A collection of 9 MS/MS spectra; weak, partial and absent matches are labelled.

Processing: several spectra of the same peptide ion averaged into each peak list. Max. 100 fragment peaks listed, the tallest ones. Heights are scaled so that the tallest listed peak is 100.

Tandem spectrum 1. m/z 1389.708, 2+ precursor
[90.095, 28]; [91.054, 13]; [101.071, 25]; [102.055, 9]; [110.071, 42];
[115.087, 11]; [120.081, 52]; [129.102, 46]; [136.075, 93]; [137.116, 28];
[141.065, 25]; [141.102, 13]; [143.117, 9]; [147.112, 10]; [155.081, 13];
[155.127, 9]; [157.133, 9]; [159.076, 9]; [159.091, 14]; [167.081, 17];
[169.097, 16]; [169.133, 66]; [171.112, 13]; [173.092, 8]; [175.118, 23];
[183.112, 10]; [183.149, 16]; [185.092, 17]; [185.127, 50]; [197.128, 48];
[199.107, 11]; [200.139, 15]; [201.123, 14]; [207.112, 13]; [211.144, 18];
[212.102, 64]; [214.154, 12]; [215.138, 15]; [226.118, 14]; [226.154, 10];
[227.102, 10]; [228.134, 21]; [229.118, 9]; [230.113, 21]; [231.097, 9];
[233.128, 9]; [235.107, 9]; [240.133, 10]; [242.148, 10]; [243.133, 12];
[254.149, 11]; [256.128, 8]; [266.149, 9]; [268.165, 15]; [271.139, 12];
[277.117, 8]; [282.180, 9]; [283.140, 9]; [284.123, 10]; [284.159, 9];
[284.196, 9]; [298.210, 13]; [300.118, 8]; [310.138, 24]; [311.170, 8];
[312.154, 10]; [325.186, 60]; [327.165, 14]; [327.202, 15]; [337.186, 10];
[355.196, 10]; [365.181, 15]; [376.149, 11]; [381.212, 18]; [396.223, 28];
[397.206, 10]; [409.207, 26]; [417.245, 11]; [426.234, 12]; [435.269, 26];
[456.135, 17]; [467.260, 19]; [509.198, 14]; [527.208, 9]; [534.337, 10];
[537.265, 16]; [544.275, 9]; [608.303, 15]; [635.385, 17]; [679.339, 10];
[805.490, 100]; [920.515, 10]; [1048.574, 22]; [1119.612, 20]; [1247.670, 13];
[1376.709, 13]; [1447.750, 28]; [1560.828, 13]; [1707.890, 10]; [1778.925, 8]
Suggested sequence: GTAYPDPVQAAFIAEQAGADGITVHLR[Label:13C(6)15N(4)]
Conf.: confident
Annotated peaks:
immonium Q	101.071
immonium E	102.055
immonium H	110.071
immonium F	120.081
immonium Y	136.075
b2-H2O+	141.065
b2+	159.076
y1+	185.127
b3-H2O+	212.102
b3+	230.113
QAA internal	271.139
y2+	298.210
PDP internal	310.138
DPV internal	312.154
PVQ internal	325.186
YPD internal	376.149
PVQA internal	396.223
PDPV internal	409.207
y3+	435.269
PVQAA internal	467.260
y4+	534.337
PDPVQ internal	537.265
PDPVQA internal	608.303
y5+	635.385
y7+	805.490
y8+	920.515
y10+	1048.574
y11+	1119.612
y12+	1247.670
y13+	1376.709
y14+	1447.750
y15+	1560.828
y16+	1707.890
y17+	1778.925

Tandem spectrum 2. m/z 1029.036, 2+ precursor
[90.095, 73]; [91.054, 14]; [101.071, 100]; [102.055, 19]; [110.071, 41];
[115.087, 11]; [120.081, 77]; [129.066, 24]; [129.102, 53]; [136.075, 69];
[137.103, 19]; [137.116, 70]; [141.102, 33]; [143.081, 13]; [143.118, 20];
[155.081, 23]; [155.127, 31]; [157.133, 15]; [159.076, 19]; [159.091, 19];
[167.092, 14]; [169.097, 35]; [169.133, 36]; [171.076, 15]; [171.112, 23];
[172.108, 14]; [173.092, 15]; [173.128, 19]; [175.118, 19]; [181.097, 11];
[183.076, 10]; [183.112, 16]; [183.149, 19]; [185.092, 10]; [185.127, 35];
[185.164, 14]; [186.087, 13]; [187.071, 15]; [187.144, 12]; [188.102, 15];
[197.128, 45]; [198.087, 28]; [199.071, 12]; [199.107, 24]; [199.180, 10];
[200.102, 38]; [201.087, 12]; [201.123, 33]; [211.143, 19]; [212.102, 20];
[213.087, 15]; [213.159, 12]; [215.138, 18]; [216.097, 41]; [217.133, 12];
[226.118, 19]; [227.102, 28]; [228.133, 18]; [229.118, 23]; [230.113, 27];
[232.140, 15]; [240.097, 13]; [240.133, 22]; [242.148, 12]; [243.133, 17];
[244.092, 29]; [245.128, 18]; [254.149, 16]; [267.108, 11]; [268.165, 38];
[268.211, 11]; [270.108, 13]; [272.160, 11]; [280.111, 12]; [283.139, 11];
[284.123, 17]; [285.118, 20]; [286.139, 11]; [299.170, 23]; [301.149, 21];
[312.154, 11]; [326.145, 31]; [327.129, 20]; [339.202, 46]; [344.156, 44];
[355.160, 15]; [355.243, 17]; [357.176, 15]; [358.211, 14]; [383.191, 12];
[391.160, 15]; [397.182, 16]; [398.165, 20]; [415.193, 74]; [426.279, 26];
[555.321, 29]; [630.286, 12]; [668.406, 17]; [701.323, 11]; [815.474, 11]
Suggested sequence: NTQAVLDGSLDQFIEASLK[Label:13C(6)15N(2)]
Conf.: confident
Annotated peaks:
immonium Q	101.071
immonium E	102.055
immonium F	120.081
y1-H2O+	137.116
y1+	155.127
a2+	188.102
b2-H2O+	198.087
b2-NH3+	199.071
b2+	216.097
ASL-H2O internal	254.149
y2+	268.211
ASL internal	272.160
TQA-H2O internal	283.139
LDG internal	286.139
QAV internal	299.170
TQA internal	301.149
b3-H2O+	326.145
b3-NH3+	327.129
b3+	344.156
y3+	355.243
LDQ internal	357.176
DQF internal	391.160
b4-H2O+	397.182
b4-NH3+	398.165
b4+	415.193
y4+	426.279
y5+	555.321
y6+	668.406
y7+	815.474

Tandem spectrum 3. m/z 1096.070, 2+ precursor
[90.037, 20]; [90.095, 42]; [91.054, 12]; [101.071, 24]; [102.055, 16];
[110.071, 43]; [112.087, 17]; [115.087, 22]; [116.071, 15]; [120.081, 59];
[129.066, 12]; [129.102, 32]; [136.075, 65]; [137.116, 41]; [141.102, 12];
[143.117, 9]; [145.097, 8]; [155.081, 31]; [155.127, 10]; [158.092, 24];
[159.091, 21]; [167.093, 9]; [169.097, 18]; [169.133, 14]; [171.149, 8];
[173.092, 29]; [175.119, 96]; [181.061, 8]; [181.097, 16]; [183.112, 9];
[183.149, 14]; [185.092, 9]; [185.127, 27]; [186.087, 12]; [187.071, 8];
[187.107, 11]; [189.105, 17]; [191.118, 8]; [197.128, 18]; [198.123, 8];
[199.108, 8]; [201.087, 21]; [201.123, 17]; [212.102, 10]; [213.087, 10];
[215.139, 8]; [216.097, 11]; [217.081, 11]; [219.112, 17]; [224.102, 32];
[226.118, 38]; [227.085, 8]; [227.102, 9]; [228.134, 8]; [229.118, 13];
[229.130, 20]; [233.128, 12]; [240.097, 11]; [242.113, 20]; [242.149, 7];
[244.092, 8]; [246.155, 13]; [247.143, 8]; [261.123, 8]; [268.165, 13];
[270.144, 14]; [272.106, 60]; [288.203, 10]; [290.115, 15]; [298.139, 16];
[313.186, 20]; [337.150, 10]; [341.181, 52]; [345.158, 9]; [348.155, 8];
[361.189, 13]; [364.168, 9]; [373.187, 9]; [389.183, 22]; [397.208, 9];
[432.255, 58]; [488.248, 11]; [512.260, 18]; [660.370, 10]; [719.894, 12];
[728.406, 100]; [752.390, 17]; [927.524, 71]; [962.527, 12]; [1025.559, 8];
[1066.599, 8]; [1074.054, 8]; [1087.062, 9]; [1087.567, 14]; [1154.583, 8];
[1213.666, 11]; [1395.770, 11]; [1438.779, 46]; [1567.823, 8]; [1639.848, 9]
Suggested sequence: ATC[Methyl]VFAEPQFRPAVVESVAR
Conf.: probable
Annotated peaks:
immonium Q	101.071
immonium E	102.055
immonium R-NH3	112.087
immonium F	120.081
a2+	145.097
b2-H2O+	155.081
y1-NH3+	158.092
b2+	173.092
y1+	175.119
y2-NH3+	229.130
y2+	246.155
PAV internal	268.165
b3-H2O+	272.106
b3+	290.115
AEP internal	298.139
FAE internal	348.155
a4+	361.189
C[Methyl]VF internal	364.168
PQF internal	373.187
b4+	389.183
y4+	432.255
y6+	660.370
y13-NH3++	719.894
y13++	728.406
y9+	927.524
y10-NH3+	1066.599
precursor-H2O++	1087.062
precursor-H2O++ isotope	1087.567
y11-NH3+	1213.666
y13-NH3+	1438.779
y14-NH3+	1567.823

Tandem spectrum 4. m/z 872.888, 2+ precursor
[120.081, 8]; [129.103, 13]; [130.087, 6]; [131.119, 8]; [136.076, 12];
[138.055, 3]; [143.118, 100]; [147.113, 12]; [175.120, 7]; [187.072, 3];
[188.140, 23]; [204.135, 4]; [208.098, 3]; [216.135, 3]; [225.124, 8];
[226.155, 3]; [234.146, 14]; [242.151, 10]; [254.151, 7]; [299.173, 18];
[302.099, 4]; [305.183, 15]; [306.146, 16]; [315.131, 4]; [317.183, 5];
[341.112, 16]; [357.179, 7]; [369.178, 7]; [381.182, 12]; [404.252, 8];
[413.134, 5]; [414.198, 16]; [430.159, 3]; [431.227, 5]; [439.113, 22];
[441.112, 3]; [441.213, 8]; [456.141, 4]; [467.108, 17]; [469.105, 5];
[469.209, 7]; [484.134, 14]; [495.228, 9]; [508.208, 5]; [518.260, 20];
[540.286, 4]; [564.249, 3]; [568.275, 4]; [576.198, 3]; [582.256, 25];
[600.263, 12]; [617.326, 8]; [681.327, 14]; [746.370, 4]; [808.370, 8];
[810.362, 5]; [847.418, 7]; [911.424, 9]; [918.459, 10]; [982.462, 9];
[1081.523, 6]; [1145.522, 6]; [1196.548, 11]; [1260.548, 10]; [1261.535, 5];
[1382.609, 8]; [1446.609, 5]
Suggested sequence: [Carbamidomethyl]-IQDADYATEVSNM[Oxidation]SK
Conf.: probable
Annotated peaks:
y1-H2O+	129.103
y1-NH3+	130.087
immonium Y	136.076
a1+	143.118
y1+	147.113
DA internal	187.072
y2-H2O+	216.135
y2+	234.146
b2+	299.173
DAD internal	302.099
QDA internal	315.131
y3-CH4SO+	317.183
y3+	381.182
b3+	414.198
QDAD internal	430.159
y4-CH4SO+	431.227
y4+	495.228
y5-CH4SO+	518.260
y5-H2O+	564.249
y5+	582.256
b5+	600.263
y6-CH4SO+	617.326
y6+	681.327
y7-CH4SO+	746.370
y7+	810.362
y8-CH4SO+	847.418
y8+	911.424
y9-CH4SO+	918.459
y9+	982.462
y10-CH4SO+	1081.523
y10+	1145.522
y11-CH4SO+	1196.548
y11+	1260.548
y11+ isotope	1261.535
y13-CH4SO+	1382.609
y13+	1446.609

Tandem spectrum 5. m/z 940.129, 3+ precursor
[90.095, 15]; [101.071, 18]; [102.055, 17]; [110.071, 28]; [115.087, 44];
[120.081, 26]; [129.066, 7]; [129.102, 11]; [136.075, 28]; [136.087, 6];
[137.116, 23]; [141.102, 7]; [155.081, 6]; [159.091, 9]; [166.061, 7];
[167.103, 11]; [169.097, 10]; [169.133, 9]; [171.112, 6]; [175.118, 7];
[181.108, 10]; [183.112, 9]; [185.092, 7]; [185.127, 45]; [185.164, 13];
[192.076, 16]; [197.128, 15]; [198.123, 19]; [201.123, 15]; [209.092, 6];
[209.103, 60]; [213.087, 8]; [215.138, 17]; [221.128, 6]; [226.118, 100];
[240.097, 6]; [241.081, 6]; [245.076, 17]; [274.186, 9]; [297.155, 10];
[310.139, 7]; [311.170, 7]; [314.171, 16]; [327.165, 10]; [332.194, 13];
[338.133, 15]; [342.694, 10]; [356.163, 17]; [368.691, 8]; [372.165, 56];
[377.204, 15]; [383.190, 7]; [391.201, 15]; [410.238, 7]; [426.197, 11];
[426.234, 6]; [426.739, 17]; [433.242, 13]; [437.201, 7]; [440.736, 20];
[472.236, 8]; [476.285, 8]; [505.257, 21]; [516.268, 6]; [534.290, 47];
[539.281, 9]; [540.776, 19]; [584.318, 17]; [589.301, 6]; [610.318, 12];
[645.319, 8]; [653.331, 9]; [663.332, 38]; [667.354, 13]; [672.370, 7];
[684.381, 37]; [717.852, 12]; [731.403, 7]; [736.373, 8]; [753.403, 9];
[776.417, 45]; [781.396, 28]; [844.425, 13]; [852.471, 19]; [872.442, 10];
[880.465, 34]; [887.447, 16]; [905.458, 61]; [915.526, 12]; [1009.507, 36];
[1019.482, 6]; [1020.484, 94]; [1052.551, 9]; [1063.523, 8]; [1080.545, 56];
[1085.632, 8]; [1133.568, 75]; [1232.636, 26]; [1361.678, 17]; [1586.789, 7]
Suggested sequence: AHYVLMNVEAPQEVIDELE[Carbamidomethyl]TTFR[Carbamidomethyl]
Conf.: probable
Annotated peaks:
immonium Q	101.071
immonium E	102.055
immonium H	110.071
immonium F	120.081
immonium Y	136.075
a2+	181.108
b2+	209.103
APQ internal	297.155
b3+	372.165
EAPQ internal	426.197
y6++	440.736
y7++	505.257
b5+	584.318
y9-H2O++	610.318
y14-H2O++	872.442
y6+	880.465
b16++	905.458
y7+	1009.507

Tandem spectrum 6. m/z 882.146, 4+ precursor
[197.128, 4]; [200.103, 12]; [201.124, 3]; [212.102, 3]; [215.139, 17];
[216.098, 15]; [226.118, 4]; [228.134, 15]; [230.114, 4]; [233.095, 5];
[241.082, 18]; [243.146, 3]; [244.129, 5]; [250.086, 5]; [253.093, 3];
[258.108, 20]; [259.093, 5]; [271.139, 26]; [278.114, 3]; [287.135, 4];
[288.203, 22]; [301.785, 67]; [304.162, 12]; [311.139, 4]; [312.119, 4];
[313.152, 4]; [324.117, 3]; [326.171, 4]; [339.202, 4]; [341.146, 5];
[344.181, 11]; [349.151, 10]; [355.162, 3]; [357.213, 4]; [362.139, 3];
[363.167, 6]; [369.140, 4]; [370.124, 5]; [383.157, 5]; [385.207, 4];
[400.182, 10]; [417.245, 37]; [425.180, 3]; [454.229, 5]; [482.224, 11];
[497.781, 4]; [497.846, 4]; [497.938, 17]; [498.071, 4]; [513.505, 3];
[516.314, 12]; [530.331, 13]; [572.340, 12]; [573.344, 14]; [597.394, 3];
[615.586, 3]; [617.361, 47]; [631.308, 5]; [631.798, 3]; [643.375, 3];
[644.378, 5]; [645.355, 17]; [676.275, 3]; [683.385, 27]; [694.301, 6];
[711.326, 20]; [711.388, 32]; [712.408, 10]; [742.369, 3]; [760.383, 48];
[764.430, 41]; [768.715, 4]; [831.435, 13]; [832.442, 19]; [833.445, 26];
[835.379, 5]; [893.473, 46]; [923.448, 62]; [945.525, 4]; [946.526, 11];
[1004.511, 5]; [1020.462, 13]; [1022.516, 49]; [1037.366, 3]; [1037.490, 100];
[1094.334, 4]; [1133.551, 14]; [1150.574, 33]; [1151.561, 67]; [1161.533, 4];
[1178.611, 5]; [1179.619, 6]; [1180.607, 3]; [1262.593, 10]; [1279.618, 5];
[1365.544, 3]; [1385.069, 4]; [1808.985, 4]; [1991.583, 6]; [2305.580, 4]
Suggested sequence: TVT[Phospho]HMQDEAANFPDPVDRAAQEEEFSLELR
Conf.: likely
Alternatives: T[Phospho]VTHMQDEAANFPDPVDRAAQEEEFSLELR (unlikely)
These differ only in where the modification sits.
Annotated peaks for the leading candidate:
b2+	201.124
AAQ internal	271.139
y2+	288.203
AAQE internal	400.182
y3+	417.245
y4+	530.331
y5+	617.361
y10-H2O++	631.308
y10-NH3++	631.798
y6+	764.430
y7+	893.473
y8-H2O+	1004.511
y8+	1022.516
y9-H2O+	1133.551
y9+	1151.561
y10-NH3+	1262.593
y10+	1279.618

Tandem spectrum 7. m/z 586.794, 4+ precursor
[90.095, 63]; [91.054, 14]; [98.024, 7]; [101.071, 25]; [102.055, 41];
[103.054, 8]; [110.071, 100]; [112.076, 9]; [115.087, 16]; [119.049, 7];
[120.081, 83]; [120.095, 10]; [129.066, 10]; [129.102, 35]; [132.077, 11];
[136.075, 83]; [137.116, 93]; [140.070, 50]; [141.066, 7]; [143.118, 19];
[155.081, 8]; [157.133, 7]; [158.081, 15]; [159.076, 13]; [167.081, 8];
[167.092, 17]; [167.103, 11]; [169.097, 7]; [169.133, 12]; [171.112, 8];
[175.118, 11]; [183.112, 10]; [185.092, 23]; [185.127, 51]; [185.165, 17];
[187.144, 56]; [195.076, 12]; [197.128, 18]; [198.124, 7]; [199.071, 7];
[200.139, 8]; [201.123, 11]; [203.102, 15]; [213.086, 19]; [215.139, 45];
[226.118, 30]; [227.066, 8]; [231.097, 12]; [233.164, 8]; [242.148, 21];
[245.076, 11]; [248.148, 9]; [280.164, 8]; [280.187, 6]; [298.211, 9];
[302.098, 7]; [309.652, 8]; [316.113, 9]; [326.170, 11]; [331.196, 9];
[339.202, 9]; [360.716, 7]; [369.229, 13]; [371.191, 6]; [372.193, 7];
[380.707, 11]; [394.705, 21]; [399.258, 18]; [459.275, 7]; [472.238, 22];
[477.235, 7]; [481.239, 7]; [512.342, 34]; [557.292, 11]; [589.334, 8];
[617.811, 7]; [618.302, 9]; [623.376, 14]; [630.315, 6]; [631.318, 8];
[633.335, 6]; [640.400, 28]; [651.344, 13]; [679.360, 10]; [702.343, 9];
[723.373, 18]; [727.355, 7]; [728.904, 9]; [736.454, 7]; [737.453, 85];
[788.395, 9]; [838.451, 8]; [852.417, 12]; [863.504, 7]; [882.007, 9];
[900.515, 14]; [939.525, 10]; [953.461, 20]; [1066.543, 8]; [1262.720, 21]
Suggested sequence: NQAFKNGEFIEITEK[Label:13C(6)15N(2)]DTEGR[Label:13C(6)15N(4)]
Conf.: probable
Annotated peaks:
immonium Q	101.071
immonium E	102.055
immonium F	120.081
y1+	185.127
y2+	242.148
y3+	371.191
y4+	472.238
y8++	477.235
y6+	723.373
y7+	852.417
y8+	953.461
y9+	1066.543

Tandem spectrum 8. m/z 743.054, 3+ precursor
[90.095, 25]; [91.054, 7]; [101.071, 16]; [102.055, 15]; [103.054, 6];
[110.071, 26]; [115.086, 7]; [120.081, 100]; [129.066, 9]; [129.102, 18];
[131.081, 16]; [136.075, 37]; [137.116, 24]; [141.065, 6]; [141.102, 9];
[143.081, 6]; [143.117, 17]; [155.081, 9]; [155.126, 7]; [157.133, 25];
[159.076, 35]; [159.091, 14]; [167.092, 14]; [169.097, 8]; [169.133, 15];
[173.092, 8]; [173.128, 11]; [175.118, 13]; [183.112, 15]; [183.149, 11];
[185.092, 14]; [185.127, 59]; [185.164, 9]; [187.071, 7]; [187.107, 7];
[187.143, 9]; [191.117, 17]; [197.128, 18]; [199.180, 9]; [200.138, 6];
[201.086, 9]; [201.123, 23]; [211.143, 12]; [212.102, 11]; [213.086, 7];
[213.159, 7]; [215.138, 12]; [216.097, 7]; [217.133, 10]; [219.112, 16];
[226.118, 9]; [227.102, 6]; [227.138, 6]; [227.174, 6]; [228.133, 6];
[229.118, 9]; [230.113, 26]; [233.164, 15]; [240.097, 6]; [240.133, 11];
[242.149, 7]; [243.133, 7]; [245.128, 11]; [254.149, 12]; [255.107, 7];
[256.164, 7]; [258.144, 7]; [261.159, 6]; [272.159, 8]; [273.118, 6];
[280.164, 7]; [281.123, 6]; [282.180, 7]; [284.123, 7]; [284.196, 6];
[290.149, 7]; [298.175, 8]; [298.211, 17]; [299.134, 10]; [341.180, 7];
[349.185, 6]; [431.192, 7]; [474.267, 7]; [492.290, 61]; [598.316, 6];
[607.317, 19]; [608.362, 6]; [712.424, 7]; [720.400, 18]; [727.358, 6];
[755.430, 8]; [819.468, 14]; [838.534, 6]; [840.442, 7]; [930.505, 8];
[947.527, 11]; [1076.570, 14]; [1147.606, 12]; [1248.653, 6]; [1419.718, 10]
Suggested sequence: TGISAAFLGNTAEQVIDH[Carbamidomethyl]LR[Carbamidomethyl]
Conf.: possible
Alternatives: HLVHEVTSPQAFDGLRAHGR (unlikely); TGISAAFLGNTAE[Carbamidomethyl]QVIDHLR[Carbamidomethyl] (unlikely); TGISAAFLGNTAEQVID[Carbamidomethyl]HLR[Carbamidomethyl] (unlikely)
Annotated peaks for the leading candidate:
immonium Q	101.071
immonium E	102.055
immonium H	110.071
immonium F	120.081
a2+	131.081
b2-H2O+	141.065
b2+	159.076
b3-H2O+	254.149
b3+	272.159
b4-H2O+	341.180

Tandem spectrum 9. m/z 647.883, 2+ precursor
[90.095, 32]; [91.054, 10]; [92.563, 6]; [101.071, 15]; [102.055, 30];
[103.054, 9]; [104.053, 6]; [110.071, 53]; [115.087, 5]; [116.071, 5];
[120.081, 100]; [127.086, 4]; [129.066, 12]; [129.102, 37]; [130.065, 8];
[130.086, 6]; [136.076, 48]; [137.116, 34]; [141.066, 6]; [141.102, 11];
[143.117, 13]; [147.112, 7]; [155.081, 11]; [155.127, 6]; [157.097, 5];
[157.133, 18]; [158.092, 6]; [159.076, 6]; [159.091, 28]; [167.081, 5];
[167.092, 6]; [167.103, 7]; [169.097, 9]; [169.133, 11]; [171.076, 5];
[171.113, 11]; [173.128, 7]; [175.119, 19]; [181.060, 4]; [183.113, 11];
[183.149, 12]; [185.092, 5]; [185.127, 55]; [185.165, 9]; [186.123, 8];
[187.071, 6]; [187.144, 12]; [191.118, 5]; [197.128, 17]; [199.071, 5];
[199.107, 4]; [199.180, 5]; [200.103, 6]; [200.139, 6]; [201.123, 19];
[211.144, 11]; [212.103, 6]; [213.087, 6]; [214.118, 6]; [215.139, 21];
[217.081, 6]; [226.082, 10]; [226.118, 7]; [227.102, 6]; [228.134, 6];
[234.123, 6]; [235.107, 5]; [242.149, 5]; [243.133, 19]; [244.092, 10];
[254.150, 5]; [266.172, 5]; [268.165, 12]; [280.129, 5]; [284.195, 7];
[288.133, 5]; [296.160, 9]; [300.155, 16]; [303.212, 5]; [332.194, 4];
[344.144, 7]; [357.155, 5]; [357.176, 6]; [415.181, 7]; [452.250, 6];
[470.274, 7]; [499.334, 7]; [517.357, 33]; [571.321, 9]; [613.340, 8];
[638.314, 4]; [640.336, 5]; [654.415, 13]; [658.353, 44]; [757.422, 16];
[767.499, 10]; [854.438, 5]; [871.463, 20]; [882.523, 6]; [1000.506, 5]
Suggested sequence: IADLDIHPVK[Label:13C(6)15N(2)]R[Label:13C(6)15N(4)]
Conf.: confident
Annotated peaks:
immonium H	110.071
a2+	157.133
b2+	185.127
b3+	300.155
y4+	517.357
y5+	654.415
y6+	767.499
y7+	882.523

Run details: Organism(s): Escherichia coli. Which fragmentation method? HCD.